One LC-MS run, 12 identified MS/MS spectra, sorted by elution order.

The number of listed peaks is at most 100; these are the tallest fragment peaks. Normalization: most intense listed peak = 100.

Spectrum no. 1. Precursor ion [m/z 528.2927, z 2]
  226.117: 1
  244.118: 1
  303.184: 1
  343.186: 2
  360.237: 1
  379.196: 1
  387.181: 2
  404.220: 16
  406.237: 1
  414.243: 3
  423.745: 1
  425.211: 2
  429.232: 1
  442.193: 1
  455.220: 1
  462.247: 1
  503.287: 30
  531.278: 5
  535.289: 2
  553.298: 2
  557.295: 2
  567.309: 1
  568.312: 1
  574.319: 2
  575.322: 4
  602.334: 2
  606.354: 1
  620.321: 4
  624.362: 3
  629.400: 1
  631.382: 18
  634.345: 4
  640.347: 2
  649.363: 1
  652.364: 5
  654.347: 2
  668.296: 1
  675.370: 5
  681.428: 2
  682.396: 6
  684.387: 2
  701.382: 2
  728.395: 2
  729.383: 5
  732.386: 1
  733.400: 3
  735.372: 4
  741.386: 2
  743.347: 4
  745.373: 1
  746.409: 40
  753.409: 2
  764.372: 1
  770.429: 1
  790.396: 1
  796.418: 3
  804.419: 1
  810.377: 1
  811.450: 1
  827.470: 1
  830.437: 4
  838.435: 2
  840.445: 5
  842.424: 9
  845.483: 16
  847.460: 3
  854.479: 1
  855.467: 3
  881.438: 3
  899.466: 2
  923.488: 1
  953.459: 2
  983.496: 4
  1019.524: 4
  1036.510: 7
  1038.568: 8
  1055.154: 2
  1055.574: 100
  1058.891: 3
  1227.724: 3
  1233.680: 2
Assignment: [-17.0265]-QVVDKVTQR
Certainty: very high, 99%
Runners-up: nothing close
Mods: cyclisation to pyroglutamate on the N-terminus
Elemental formula: C45H78N14O15
Stretches of unproven order: Q1-V2
Peak labels: 303.184 = y2; 404.220 = y3; 503.287 = y4; 631.382 = y5; 746.409 = y6; 845.483 = y7; 425.211 = b4; 553.298 = b5; 652.364 = b6; 753.409 = b7; 881.438 = b8; 387.181 = y3-NH3; 728.395 = y6-H2O; 729.383 = y6-NH3; 827.470 = y7-H2O; 414.243 = y7-H2O^2; 535.289 = b5-H2O; 634.345 = b6-H2O; 735.372 = b7-H2O; 624.362 = a6; 1055.574 = parent

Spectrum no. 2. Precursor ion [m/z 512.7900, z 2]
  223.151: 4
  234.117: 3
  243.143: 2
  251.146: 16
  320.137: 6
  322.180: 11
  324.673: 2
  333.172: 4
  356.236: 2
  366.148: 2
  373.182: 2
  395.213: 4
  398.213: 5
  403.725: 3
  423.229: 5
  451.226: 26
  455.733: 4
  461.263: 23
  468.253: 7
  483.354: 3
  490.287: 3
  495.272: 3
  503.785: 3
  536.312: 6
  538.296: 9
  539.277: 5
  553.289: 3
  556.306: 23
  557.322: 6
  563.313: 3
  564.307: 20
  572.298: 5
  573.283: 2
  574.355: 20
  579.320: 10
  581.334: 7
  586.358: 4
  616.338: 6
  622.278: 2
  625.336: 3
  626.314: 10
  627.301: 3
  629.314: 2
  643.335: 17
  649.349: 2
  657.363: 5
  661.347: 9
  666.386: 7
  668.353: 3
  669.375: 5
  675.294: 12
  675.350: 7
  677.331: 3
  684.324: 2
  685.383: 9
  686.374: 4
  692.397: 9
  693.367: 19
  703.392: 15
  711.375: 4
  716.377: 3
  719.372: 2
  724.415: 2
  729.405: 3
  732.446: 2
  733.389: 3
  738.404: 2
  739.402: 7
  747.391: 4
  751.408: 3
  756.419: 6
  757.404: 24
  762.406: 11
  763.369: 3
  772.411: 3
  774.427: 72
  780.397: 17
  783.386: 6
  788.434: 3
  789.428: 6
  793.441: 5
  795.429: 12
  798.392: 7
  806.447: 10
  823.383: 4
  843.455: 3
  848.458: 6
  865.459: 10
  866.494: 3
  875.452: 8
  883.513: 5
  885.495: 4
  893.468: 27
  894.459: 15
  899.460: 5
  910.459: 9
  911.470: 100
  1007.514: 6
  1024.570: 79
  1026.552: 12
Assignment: IHAEIKNSL
Certainty: very high, 99%
Runners-up: nothing close
Mods: none
Elemental formula: C45H77N13O14
Stretches of unproven order: none
Peak labels: 333.172 = y3; 461.263 = y4; 574.355 = y5; 703.392 = y6; 774.427 = y7; 911.470 = y8; 251.146 = b2; 322.180 = b3; 451.226 = b4; 564.307 = b5; 692.397 = b6; 806.447 = b7; 403.725 = b7^2; 893.468 = b8; 557.322 = y5-NH3; 685.383 = y6-H2O; 686.374 = y6-NH3; 756.419 = y7-H2O; 757.404 = y7-NH3; 894.459 = y8-NH3; 788.434 = b7-H2O; 789.428 = b7-NH3; 395.213 = b7-NH3^2; 875.452 = b8-H2O; 223.151 = a2; 423.229 = a4; 536.312 = a5; 503.785 = parent-H2O^2; 1024.570 = parent; 243.143 = int. KN

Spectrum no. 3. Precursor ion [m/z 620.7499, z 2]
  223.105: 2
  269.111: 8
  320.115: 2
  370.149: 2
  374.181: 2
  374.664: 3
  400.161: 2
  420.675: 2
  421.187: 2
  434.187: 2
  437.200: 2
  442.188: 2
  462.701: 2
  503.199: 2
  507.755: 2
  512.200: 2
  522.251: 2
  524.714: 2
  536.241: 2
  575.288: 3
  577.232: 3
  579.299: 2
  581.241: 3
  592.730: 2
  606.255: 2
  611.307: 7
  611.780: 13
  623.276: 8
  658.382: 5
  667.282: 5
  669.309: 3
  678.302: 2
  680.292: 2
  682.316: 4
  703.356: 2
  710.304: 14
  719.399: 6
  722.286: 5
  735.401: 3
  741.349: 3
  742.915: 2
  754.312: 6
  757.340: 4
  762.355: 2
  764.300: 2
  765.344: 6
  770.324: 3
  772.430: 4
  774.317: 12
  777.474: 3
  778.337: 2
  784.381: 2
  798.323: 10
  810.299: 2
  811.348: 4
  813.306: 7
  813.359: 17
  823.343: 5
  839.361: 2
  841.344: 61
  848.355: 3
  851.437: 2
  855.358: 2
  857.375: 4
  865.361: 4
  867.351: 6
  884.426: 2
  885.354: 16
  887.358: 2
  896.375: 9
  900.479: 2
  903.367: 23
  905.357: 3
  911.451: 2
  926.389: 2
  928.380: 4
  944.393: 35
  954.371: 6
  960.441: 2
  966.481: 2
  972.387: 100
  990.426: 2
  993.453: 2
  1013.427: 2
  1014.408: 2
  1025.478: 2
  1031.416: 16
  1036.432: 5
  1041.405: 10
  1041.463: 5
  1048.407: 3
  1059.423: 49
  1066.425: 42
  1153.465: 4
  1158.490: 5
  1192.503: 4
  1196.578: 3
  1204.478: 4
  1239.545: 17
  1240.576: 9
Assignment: SSYERSMMSY
Certainty: very high, 99%
Runners-up: nothing close
Mods: none
Elemental formula: C51H77N13O19S2
Stretches of unproven order: none
Peak labels: 269.111 = y2; 400.161 = y3; 774.317 = y6; 903.367 = y7; 1066.425 = y8; 1153.465 = y9; 577.232 = y9^2; 623.276 = b5; 710.304 = b6; 841.344 = b7; 421.187 = b7^2; 972.387 = b8; 1059.423 = b9; 885.354 = y7-H2O; 1048.407 = y8-H2O; 524.714 = y8-H2O^2; 320.115 = b3-H2O; 606.255 = b5-NH3; 823.343 = b7-H2O; 954.371 = b8-H2O; 1041.405 = b9-H2O; 682.316 = a6; 813.359 = a7; 944.393 = a8; 1031.416 = a9; 536.241 = int. SYER

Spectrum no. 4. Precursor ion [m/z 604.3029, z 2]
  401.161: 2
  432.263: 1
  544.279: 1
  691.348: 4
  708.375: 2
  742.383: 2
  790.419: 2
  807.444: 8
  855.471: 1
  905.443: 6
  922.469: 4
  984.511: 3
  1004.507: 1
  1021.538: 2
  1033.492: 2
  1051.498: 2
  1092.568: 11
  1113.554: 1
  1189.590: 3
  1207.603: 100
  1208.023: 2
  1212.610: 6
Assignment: DAVDVFETRR
Certainty: very high, 99%
Runners-up: nothing close
Mods: none
Elemental formula: C51H82N16O18
Stretches of unproven order: F6-E7, T8-R9
Peak labels: 432.263 = y3; 708.375 = y5; 807.444 = y6; 922.469 = y7; 1021.538 = y8; 1092.568 = y9; 401.161 = b4; 1033.492 = b9; 544.279 = y4-NH3; 691.348 = y5-NH3; 790.419 = y6-NH3; 905.443 = y7-NH3; 1004.507 = y8-NH3; 1207.603 = parent

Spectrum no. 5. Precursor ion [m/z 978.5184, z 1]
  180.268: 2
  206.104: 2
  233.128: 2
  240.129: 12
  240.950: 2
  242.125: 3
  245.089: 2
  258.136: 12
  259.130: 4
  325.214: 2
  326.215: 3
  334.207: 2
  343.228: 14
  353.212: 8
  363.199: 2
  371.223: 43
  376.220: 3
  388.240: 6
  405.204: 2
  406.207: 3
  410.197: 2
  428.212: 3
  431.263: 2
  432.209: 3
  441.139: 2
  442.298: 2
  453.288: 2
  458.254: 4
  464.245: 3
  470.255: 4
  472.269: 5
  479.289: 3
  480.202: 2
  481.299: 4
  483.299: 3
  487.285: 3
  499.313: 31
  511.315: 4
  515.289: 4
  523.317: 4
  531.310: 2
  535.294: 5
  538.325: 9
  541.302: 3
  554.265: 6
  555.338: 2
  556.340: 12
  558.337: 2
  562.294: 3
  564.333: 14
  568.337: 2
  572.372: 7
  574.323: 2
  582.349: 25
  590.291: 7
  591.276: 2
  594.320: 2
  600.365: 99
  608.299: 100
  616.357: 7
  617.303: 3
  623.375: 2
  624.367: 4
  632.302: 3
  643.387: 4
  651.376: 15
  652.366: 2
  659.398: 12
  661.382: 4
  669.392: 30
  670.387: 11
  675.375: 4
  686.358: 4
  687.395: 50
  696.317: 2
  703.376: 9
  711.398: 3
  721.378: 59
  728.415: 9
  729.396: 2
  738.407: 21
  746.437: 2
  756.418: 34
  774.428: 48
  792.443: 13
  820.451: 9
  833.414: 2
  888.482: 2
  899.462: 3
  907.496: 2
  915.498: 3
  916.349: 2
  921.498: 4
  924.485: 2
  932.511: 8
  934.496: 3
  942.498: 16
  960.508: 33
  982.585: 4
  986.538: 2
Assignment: GTVLKTSSW
Certainty: very high, 99%
Runners-up: nothing close
Mods: none
Elemental formula: C44H71N11O14
Stretches of unproven order: none
Peak labels: 480.202 = y4; 608.299 = y5; 721.378 = y6; 820.451 = y7; 921.498 = y8; 258.136 = b3; 371.223 = b4; 499.313 = b5; 600.365 = b6; 687.395 = b7; 774.428 = b8; 590.291 = y5-H2O; 591.276 = y5-NH3; 703.376 = y6-H2O; 353.212 = b4-H2O; 481.299 = b5-H2O; 582.349 = b6-H2O; 669.392 = b7-H2O; 756.418 = b8-H2O; 343.228 = a4; 572.372 = a6; 659.398 = a7; 746.437 = a8; 960.508 = parent-H2O; 442.298 = int. TVLK; 670.387 = b7-H2O+i

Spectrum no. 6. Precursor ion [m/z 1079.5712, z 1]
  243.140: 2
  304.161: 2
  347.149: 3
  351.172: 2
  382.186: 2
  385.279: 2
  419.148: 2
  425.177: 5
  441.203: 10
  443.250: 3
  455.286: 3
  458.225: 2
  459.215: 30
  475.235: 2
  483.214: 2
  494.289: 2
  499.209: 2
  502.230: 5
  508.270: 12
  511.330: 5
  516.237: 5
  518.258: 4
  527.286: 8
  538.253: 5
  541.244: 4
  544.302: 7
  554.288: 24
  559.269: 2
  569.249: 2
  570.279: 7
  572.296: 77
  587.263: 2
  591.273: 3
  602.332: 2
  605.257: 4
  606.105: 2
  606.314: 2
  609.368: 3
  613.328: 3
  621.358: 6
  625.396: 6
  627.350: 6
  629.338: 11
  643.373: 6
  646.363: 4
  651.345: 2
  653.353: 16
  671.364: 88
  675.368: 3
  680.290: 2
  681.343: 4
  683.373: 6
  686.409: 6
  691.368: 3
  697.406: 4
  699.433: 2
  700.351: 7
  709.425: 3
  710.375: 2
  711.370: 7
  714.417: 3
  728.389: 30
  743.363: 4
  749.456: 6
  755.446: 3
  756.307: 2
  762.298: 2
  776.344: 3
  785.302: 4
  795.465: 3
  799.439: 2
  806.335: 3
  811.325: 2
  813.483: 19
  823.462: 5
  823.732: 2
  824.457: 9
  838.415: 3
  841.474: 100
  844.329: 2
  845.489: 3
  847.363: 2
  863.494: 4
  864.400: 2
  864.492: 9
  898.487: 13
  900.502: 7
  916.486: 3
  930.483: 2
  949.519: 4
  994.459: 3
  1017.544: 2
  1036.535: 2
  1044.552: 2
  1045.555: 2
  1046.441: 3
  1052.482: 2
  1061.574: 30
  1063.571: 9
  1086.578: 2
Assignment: SENKIVGIGY
Certainty: very high, 99%
Runners-up: nothing close
Mods: none
Elemental formula: C48H78N12O16
Stretches of unproven order: S1-E2
Peak labels: 508.270 = y5; 621.358 = y6; 749.456 = y7; 863.494 = y8; 459.215 = b4; 572.296 = b5; 671.364 = b6; 728.389 = b7; 841.474 = b8; 898.487 = b9; 554.288 = b5-H2O; 653.353 = b6-H2O; 710.375 = b7-H2O; 711.370 = b7-NH3; 823.462 = b8-H2O; 824.457 = b8-NH3; 544.302 = a5; 643.373 = a6; 813.483 = a8; 1061.574 = parent-H2O; 243.140 = int. NK

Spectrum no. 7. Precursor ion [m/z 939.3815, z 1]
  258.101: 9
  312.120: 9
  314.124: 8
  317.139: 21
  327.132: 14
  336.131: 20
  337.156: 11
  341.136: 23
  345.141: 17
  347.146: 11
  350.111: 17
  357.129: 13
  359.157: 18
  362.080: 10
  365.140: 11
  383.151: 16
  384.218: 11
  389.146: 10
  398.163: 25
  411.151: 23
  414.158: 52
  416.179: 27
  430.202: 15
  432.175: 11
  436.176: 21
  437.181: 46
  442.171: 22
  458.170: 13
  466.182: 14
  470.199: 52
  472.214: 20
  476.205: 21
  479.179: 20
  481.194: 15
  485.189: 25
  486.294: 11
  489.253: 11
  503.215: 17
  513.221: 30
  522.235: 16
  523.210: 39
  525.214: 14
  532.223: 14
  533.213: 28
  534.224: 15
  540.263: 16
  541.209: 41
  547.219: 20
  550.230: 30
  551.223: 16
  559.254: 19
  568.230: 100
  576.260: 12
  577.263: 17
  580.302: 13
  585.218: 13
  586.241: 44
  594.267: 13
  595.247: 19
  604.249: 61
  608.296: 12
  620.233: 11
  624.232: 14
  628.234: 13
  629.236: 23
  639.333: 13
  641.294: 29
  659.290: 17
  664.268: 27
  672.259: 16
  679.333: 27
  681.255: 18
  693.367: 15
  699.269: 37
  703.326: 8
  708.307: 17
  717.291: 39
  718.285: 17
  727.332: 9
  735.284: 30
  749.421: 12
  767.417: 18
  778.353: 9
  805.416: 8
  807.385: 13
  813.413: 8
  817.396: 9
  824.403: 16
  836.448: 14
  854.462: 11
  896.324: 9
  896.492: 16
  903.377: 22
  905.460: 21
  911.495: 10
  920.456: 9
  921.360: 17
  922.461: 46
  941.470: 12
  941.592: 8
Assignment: GEASASTMW
Certainty: very high, 99%
Runners-up: nothing close
Mods: none
Elemental formula: C39H58N10O15S
Stretches of unproven order: G1-A3
Peak labels: 336.131 = y2; 437.181 = y3; 595.247 = y5; 258.101 = b3; 345.141 = b4; 416.179 = b5; 503.215 = b6; 604.249 = b7; 735.284 = b8; 577.263 = y5-H2O; 664.268 = y6-H2O; 327.132 = b4-H2O; 398.163 = b5-H2O; 485.189 = b6-H2O; 586.241 = b7-H2O; 717.291 = b8-H2O; 317.139 = a4; 576.260 = a7; 921.360 = parent-H2O; 347.146 = int. SAST; 359.157 = int. EASA; 718.285 = b8-H2O+i

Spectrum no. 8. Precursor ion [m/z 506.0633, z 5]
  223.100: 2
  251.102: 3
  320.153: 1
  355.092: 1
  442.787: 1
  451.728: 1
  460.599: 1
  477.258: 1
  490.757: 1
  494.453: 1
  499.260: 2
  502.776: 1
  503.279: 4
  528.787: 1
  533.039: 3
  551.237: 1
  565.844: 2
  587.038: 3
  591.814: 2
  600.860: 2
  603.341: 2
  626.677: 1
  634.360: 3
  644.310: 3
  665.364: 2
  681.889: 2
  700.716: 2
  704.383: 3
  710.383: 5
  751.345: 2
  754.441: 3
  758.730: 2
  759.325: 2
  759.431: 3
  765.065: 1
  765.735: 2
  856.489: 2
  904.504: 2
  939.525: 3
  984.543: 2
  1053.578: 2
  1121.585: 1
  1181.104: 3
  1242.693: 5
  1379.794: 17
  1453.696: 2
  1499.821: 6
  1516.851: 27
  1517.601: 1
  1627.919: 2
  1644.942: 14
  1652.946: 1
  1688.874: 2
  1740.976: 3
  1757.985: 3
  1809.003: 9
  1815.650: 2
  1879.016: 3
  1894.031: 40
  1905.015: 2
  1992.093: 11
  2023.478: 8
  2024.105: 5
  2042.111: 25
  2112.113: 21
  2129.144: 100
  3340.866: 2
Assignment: FSYSFSYKHLKHERLRKYH
Certainty: high, 90%
Runners-up: nothing close
Mods: none
Elemental formula: C119H172N34O28
Stretches of unproven order: F1-Y3, F5-S6, L10-L15, R16-H19
Peak labels: 603.341 = y4; 1379.794 = y10; 460.599 = y10^3; 1516.851 = y11; 1644.942 = y12; 904.504 = y13^2; 2042.111 = y15; 2129.144 = y16; 710.383 = y16^3; 984.543 = y7-NH3; 1121.585 = y8-NH3; 681.889 = y10-NH3^2; 1499.821 = y11-NH3; 1627.919 = y12-NH3; 2024.105 = y15-H2O; 2112.113 = y16-NH3; 1181.104 = y18-H2O^2; 251.102 = int. SY

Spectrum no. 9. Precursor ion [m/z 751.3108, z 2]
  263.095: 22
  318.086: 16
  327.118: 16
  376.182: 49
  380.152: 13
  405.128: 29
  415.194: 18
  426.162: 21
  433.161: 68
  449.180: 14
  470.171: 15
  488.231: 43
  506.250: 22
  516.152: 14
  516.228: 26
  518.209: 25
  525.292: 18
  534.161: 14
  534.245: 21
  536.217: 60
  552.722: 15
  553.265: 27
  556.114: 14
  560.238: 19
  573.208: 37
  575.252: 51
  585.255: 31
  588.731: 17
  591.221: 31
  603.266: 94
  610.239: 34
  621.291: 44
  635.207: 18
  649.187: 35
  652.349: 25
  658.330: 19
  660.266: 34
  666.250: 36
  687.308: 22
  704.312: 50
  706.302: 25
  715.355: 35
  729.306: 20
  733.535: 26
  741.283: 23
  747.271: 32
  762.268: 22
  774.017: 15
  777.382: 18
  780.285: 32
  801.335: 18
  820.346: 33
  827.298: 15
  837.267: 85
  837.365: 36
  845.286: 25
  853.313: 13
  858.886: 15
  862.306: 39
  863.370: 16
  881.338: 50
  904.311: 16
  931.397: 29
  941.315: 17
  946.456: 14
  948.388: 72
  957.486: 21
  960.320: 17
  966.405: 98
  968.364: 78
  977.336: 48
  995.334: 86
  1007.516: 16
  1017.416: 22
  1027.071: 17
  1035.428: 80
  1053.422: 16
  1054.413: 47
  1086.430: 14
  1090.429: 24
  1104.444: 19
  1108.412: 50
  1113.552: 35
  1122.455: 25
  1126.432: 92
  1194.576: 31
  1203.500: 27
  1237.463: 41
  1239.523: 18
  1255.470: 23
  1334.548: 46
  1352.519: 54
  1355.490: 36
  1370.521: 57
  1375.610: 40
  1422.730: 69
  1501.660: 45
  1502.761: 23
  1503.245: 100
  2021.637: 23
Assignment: DFIGTSTDESSDDL
Certainty: very high, 99%
Runners-up: nothing close
Mods: none
Elemental formula: C61H92N14O30
Stretches of unproven order: D1-F2, G4-T5, S11-D12
Peak labels: 449.180 = y4; 536.217 = y5; 780.285 = y7; 881.338 = y8; 968.364 = y9; 1126.432 = y11; 1239.523 = y12; 263.095 = b2; 376.182 = b3; 534.245 = b5; 621.291 = b6; 837.365 = b8; 966.405 = b9; 1053.422 = b10; 1255.470 = b12; 1370.521 = b13; 518.209 = y5-H2O; 762.268 = y7-H2O; 1108.412 = y11-H2O; 415.194 = b4-H2O; 516.228 = b5-H2O; 603.266 = b6-H2O; 704.312 = b7-H2O; 948.388 = b9-H2O; 1035.428 = b10-H2O; 1122.455 = b11-H2O; 1237.463 = b12-H2O; 1352.519 = b13-H2O; 318.086 = int. SDD; 405.128 = int. SSDD; 433.161 = int. STDE

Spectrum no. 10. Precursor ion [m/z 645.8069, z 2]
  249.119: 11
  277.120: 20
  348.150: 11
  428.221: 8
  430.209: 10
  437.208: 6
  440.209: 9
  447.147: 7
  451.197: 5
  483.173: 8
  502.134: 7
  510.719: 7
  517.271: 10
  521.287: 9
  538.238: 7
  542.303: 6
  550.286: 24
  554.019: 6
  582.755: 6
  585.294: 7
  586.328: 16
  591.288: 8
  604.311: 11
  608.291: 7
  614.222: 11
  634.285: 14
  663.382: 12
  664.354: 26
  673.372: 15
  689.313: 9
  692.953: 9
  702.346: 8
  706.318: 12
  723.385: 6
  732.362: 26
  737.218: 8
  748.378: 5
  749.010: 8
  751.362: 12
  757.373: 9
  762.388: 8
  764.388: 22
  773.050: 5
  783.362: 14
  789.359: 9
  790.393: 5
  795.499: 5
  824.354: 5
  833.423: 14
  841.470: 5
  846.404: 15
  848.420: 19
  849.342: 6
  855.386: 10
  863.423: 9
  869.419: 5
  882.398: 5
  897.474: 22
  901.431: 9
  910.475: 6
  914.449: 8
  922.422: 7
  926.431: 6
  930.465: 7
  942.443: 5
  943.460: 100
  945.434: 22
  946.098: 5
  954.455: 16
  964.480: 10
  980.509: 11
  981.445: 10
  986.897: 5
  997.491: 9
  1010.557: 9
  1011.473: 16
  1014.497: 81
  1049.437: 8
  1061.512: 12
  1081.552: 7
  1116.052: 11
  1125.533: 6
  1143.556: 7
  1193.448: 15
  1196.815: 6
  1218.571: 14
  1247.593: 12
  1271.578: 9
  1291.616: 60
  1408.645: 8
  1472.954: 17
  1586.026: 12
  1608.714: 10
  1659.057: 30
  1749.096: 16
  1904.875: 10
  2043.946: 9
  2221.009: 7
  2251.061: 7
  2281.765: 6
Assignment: FEAPNFFQKY
Certainty: very high, 99%
Runners-up: nothing close
Mods: none
Elemental formula: C64H83N13O16
Stretches of unproven order: F7-Q8, K9-Y10
Peak labels: 585.294 = y4; 732.362 = y5; 846.404 = y6; 943.460 = y7; 1014.497 = y8; 1143.556 = y9; 277.120 = b2; 348.150 = b3; 706.318 = b6; 981.445 = b8; 926.431 = y7-NH3; 997.491 = y8-NH3; 1125.533 = y9-H2O; 689.313 = b6-NH3; 249.119 = a2; 430.209 = int. APNF; 634.285 = int. PNFFQ; 762.388 = int. PNFFQK

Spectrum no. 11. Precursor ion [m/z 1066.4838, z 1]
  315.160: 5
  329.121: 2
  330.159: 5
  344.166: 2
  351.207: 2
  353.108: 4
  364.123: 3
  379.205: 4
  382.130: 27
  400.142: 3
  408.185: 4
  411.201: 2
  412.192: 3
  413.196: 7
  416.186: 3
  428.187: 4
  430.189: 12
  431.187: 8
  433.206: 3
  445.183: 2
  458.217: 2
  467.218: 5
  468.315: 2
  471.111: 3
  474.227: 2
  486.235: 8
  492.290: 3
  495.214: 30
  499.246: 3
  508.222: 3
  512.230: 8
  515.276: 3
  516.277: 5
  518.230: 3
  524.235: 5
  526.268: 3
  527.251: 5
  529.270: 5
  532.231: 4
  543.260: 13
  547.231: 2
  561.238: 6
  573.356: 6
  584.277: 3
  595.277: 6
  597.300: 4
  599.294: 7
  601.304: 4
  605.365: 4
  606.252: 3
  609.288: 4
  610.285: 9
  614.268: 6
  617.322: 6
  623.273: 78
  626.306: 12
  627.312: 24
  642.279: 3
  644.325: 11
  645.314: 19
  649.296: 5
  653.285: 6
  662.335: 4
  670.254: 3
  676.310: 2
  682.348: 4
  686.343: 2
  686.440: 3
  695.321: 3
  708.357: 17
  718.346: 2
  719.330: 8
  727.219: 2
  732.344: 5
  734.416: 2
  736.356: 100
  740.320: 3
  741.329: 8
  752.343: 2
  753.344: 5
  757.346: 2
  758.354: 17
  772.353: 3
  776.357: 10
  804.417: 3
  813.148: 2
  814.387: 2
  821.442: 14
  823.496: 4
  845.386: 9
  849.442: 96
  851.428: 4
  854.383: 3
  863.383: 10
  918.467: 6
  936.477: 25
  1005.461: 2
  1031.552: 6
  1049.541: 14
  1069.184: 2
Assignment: NVTDLTMSW
Certainty: high, 90%
Runners-up: nothing close
Mods: none
Elemental formula: C46H71N11O16S
Stretches of unproven order: N1-T3, M7-W9
Peak labels: 524.235 = y4; 752.343 = y6; 315.160 = b3; 430.189 = b4; 543.260 = b5; 644.325 = b6; 412.192 = b4-H2O; 526.268 = b5-NH3; 626.306 = b6-H2O; 627.312 = b6-NH3; 757.346 = b7-H2O; 758.354 = b7-NH3; 845.386 = b8-NH3; 515.276 = a5

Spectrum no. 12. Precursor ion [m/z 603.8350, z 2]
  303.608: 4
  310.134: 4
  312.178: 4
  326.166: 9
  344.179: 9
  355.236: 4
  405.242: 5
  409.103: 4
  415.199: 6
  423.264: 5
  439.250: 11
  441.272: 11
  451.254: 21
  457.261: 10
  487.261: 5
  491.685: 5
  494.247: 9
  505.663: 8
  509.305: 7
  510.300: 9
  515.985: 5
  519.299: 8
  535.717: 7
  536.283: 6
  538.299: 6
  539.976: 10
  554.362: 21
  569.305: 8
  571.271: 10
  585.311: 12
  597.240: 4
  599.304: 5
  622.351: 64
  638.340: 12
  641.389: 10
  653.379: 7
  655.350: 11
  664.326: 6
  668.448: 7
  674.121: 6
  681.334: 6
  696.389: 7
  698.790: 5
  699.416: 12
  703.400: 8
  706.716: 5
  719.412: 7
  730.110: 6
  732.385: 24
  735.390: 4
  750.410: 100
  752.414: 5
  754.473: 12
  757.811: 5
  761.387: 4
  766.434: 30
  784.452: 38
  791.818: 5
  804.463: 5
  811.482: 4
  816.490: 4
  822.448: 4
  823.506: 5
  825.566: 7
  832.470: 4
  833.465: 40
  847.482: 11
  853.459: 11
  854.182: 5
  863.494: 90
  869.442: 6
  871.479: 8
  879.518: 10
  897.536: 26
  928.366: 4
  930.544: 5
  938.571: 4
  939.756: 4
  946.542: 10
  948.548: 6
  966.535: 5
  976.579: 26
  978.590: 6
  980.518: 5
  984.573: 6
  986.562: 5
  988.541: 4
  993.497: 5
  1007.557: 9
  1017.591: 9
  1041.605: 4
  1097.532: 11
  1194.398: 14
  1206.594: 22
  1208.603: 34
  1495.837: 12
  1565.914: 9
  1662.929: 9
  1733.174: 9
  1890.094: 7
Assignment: ETIIQKAISGF
Certainty: very high, 99%
Runners-up: nothing close
Mods: none
Elemental formula: C55H91N13O17
Stretches of unproven order: E1-T2, K6-A7, G10-F11
Peak labels: 310.134 = y3; 622.351 = y6; 750.410 = y7; 863.494 = y8; 976.579 = y9; 344.179 = b3; 457.261 = b4; 784.452 = b7; 897.536 = b8; 984.573 = b9; 326.166 = b3-H2O; 439.250 = b4-H2O; 696.389 = b6-NH3; 766.434 = b7-H2O; 879.518 = b8-H2O; 355.236 = int. IIQ

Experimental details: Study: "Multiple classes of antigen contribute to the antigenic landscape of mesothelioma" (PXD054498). The origin of the sample is Homo sapiens. Conditions of this sample: material: pleural effusion cells; clinical group: epithelioid malignant pleural mesothelioma; extract: HLA class I peptides (W6/32 immunoprecipitation). No protease step here; the peptides were measured undigested. The data come from Bruker Daltonics timsTOF series.